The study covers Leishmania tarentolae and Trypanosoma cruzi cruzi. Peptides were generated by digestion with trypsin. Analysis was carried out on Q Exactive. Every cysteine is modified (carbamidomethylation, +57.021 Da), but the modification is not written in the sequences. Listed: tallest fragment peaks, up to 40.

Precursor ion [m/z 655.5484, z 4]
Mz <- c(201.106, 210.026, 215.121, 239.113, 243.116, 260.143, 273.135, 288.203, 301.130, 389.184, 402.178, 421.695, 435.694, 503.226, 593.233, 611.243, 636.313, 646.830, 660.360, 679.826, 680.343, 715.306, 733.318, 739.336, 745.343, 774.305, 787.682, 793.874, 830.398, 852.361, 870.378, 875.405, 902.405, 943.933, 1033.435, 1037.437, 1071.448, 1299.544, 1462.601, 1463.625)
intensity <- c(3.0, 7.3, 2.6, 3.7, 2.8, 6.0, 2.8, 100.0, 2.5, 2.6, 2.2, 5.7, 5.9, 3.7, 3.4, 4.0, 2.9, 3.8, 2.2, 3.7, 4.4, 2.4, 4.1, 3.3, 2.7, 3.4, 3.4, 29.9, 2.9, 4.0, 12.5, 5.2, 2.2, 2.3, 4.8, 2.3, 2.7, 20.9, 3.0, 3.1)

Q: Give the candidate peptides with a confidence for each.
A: MKENETHYPMSPHREGEYDLR
How sure: 99%

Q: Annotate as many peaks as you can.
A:
288.20: y2
793.87: y13(2+)
870.38: b7
260.14: b2
435.69: b7(2+)
875.41: y14(2+)
1033.44: b8
733.32: b6
852.36: b7-H2O
679.83: y11(2+)
503.23: b4
239.11: int(TH)
636.31: y10(2+)
273.14: int(HY-CO)
243.12: b2-NH3
745.34: y12(2+)
389.18: b3
301.13: int(HY)
715.31: b6-H2O
943.93: y15(2+)
402.18: int(THY)

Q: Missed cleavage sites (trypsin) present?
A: 2, located after K2 and R14.

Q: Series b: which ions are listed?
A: b2, b3, b4, b6, b7 and b8.

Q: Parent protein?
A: Ribosomal protein L9 domain-containing protein (LtaPh_0802300, A0A640K9C0, Leishmania tarentolae), residues 64 to 84.